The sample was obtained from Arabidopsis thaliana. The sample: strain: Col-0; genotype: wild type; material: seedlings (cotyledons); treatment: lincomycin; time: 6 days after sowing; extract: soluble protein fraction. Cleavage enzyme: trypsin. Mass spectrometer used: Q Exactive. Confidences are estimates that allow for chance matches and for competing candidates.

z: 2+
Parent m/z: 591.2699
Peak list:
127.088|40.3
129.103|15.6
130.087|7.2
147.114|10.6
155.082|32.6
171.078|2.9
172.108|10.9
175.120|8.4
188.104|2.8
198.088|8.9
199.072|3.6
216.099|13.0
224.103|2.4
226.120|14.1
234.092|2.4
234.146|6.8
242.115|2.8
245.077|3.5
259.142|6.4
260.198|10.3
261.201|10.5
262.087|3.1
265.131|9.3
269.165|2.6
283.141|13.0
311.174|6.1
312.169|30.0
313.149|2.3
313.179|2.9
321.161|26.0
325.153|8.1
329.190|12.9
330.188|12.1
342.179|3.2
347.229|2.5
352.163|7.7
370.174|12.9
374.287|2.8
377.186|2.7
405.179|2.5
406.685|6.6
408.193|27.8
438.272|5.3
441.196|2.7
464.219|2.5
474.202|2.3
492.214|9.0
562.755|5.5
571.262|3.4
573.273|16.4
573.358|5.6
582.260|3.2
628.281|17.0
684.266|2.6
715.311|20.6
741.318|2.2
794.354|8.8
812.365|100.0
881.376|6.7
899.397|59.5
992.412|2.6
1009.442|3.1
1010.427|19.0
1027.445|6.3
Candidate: GPQSPSGYSC(+71.04)K
Match confidence: very likely
Also possible: -
Formula: C49H76N14O18S
Monoisotopic mass: 1180.5183 Da
Precursor error: +5.9 ppm
Explained intensity: 72%
Bond coverage: 10 of 10
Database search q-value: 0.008
Measured neutral mass: 1180.525 Da
Identified fragments: 127.088 a2 | 129.103 y1-18 | 130.087 y1-17 | 147.114 y1 | 155.082 b2 | 188.104 internal QS-28 | 198.088 internal QS-18 | 216.099 internal QS | 224.103 internal PSG-18 | 226.120 internal PQ | 234.092 internal SC(+71.04)-28 | 242.115 internal PSG | 262.087 internal SC(+71.04) | 265.131 b3-18 | 283.141 b3 | 321.161 y2 | 342.179 a4 | 352.163 b4-18 | 370.174 b4 | 405.179 internal PSGY | 406.685 y7^2 | 408.193 y3 | 441.196 y8-18^2 | 492.214 internal PSGYS | 562.755 y10^2 | 571.262 y4 | 582.260 prec-18^2 | 628.281 y5 | 715.311 y6 | 794.354 y7-18 | 812.365 y7 | 899.397 y8 | 1009.442 y9-18 | 1010.427 y9-17